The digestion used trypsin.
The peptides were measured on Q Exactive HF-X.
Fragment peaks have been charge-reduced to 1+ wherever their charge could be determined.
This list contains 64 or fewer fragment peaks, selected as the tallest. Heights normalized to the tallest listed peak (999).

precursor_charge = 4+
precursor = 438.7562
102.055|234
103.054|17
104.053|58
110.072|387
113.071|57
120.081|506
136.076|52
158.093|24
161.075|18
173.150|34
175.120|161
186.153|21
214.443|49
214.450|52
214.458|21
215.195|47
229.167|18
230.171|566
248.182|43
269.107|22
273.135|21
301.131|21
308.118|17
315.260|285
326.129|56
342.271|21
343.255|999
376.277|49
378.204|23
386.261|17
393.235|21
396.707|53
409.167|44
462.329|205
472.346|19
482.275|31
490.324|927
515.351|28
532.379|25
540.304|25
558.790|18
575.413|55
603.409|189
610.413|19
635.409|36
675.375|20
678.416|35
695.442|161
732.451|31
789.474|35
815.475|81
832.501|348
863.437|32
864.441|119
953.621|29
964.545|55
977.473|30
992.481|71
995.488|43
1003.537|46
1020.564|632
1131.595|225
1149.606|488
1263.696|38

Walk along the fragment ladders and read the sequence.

The neutral mass of the precursor (m/z 438.7562, 4+) is 1750.996 Da.

y series, read from the C-terminus, starting from water plus a proton (19.018):
y1 175.120: +156.102 = R
y2 532.379: +357.259 = K(+229.16)
y3 695.442: +163.063 = Y
y4 832.501: +137.059 = H
y6 1020.564: +188.063 = a gap that could be G + M, or S + T
y7 1149.606: +129.042 = E
Step from the last y ion to MH+: 602.40 = unidentified residues

b series, read from the N-terminus, beginning at a proton (1.007):
b1 343.255: +342.248 = L/I with the terminal +229.16
b2 490.324: +147.069 = F
b3 603.409: +113.085 = L/I
b4 732.451: +129.042 = E
b5 789.474: +57.023 = G

The complement of y 832.501 lies 131.04 from b 789.474: M

The peptide (tmt)-LFLEGMHYK(tmt)R is the match, with a theoretical mass of 1750.996 Da. The masses do not tell L from I, so that choice is not read from the ladders.

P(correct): 99%
Fragment assignments:
102.055: imm(E)
104.053: imm(M)
110.072: imm(H)
120.081: imm(F)
136.076: imm(Y)
158.093: y1-NH3
175.120: y1
230.171: cleaved tag
269.107: int MH
273.135: int HY-CO
301.131: int HY
315.260: a1
326.129: int GMH
343.255: b1
462.329: a2
482.275: y5++
490.324: b2
515.351: y2-NH3
532.379: y2
575.413: a3
603.409: b3
678.416: y3-NH3
695.442: y3
732.451: b4
789.474: b5
815.475: y4-NH3
832.501: y4
1003.537: y6-NH3
1020.564: y6
1131.595: y7-H2O
1149.606: y7